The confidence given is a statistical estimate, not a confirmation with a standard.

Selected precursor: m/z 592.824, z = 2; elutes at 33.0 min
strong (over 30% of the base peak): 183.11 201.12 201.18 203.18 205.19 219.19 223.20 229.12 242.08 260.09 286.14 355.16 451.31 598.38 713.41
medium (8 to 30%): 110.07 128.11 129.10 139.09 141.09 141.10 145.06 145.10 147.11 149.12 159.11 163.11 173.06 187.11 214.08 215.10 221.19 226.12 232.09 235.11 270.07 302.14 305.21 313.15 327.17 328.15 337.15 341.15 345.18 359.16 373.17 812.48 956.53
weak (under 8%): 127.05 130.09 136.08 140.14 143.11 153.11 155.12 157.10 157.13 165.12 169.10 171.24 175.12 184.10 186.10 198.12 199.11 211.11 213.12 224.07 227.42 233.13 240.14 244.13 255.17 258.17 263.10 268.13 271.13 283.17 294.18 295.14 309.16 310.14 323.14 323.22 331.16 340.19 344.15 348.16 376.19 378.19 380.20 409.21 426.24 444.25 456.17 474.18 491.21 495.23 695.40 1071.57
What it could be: {"LDGSVDFK[+304.2054]": 0.99}
PTMs: an iTRAQ 8-plex tag on K8
Share of listed intensity explained: 44%
Cleavages seen: 7 of 7
Neutral mass: 1183.633 Da
Order taken from the database: none
Peak assignments:
a2	201.12
b2-H2O	211.11
int(GSV-H2O)	226.12
b2	229.12
int(DGS-H2O)	242.08
int(GSV)	244.13
int(DGS)	260.09
b3-H2O	268.13
b3	286.14
int(SVD)	302.14
a4	345.18
b4-H2O	355.16
int(DGSV)	359.16
b4	373.17
y1	451.31
y2	598.38
y3-H2O	695.40
y3	713.41
y4	812.48
y6	956.53
y7	1071.57

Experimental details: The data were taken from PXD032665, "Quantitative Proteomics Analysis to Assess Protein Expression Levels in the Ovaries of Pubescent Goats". Biological source: Capra hircus. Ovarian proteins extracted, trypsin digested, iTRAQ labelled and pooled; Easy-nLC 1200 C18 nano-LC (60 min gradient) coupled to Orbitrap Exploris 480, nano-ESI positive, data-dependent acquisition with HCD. Recorded for this sample: strain: Anhui white goat; material: ovary; itraq mix: prepubertal and pubertal ovaries. Proteolytic enzyme: trypsin.